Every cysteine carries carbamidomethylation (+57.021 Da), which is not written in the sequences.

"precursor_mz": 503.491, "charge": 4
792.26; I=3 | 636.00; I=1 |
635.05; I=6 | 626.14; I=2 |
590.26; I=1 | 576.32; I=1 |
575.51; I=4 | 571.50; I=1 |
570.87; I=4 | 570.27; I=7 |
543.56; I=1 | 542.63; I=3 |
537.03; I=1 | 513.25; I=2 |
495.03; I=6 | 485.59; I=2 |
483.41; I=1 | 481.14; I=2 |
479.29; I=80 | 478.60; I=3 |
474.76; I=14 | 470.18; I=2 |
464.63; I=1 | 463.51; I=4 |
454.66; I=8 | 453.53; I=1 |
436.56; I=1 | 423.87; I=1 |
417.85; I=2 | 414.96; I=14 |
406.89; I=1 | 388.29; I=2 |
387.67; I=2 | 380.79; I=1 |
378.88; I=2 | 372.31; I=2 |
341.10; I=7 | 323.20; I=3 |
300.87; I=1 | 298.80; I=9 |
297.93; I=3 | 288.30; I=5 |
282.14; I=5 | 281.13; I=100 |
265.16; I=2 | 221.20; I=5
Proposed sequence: RQGSFS(ph)EDVISHKGDLR
Confidence: 80%
Could also be: RQGS(ph)FSEDVISHKGDLR, probability 20%
Too few site-determining ions to place the modification firmly.
From protein: Microtubule-actin cross-linking factor 1, isoforms 1/2/3/4 (Macf1, Q9QXZ0)
Residues: 3886-3902
Taxon: Mus musculus
Measured neutral mass: 2009.935 Da
Assigned peaks for the first candidate: y(2) at 288.30, y(8) 2+ at 463.51, b(6) 2+ at 372.31, b(6)-H3PO4 2+ at 323.20, b(9)-H3PO4 2+ at 495.03, precursor-H3PO4 4+ at 479.29

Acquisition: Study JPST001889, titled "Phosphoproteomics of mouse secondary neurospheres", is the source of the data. Origin (species): Mus musculus. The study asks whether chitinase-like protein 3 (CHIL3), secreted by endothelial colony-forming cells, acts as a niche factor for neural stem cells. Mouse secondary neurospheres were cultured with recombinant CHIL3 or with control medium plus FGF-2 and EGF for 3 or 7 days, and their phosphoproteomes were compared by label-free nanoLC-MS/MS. Digestion enzyme: trypsin. The instrument in this experiment was LTQ Orbitrap. Fragment tolerance: 0.5 m/z.